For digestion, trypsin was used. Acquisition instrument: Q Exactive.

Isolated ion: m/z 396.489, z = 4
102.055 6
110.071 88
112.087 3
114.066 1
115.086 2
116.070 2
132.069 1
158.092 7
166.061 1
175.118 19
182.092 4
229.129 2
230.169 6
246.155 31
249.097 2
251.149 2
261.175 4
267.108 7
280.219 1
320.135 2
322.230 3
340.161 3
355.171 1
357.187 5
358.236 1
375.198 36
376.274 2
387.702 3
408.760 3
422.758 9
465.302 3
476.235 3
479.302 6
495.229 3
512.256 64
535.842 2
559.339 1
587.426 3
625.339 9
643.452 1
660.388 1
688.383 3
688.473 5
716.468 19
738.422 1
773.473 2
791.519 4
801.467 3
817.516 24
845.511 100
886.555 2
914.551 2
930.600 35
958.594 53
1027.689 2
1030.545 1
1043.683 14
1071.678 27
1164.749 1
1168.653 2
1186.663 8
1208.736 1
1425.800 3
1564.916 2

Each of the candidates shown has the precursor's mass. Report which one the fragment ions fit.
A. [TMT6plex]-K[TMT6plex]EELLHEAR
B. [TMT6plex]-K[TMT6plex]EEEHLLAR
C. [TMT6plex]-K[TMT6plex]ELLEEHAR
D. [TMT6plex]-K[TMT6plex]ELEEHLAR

Answer: A
Matched b and y ions per candidate: 12 for A, 6 for B, 6 for C and 6 for D.

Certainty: near certain
Fragment matches:
102.055 → imm. E
110.071 → imm. H
112.087 → imm. R-NH3
158.092 → y1-NH3
175.118 → y1
229.129 → y2-NH3
230.169 → whole tag
246.155 → y2
249.097 → internal HE-H2O
251.149 → internal LH
267.108 → internal HE
357.187 → y3-H2O
375.198 → y3
495.229 → y4-NH3
512.256 → y4
587.426 → b1
625.339 → y5
660.388 → b7-H2O^2
688.473 → a2
716.468 → b2
738.422 → y6
817.516 → a3
845.511 → b3
930.600 → a4
958.594 → b4
1043.683 → a5
1071.678 → b5
1208.736 → b6